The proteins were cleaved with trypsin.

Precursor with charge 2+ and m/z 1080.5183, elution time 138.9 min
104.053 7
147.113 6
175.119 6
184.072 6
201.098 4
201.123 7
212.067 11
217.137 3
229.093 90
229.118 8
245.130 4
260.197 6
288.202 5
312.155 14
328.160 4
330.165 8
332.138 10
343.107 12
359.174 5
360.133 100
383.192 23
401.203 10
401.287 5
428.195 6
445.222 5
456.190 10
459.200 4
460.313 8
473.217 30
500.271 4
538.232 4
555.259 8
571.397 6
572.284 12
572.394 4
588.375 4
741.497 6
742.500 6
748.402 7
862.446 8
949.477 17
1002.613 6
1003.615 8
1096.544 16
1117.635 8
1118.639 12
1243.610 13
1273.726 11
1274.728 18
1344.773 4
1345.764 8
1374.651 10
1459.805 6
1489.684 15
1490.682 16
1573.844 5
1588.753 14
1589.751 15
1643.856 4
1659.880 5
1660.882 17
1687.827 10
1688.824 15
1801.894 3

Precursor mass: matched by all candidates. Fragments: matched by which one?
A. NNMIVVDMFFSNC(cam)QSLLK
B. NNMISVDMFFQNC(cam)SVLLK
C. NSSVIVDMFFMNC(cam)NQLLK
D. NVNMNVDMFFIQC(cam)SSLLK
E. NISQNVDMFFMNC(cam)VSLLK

NNMIVVDMFFSNC(cam)QSLLK, labeled A. b and y ions matched in the spectrum: 17 for A, 6 for B, 2 for C, 5 for D and 3 for E.

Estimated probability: 99%
Labelled peaks: y(1) 147.113, y(2) 260.197, y(4) 460.313, y(5) 588.375, y(6) 748.402, y(7) 862.446, y(8) 949.477, y(9) 1096.544, y(10) 1243.610, y(11) 1374.651, y(12) 1489.684, y(13) 1588.753, y(14) 1687.827, b(2) 229.093, b(3) 360.133, b(4) 473.217, b(5) 572.284, b(2)-NH3 212.067, b(3)-NH3 343.107, b(4)-NH3 456.190, b(5)-NH3 555.259, a(2) 201.098, a(3) 332.138, a(4) 445.222, internal SL 201.123, internal MI-CO 217.137, internal MI 245.130, internal NMI 359.174, imm(M) 104.053, y(12)+i 1490.682, y(13)+i 1589.751, y(14)+i 1688.824
Probable co-eluting peptide: DLTAVSNNAGVDNFGLGLLLR (2+), giving y(1) 175.119, b(2) 229.118, y(2) 288.202, b(3) 330.165, b(4) 401.203, y(3) 401.287, b(5) 500.271, y(7) 741.497, y(9) 1002.613, y(10) 1117.635, y(12) 1273.726, y(16) 1659.880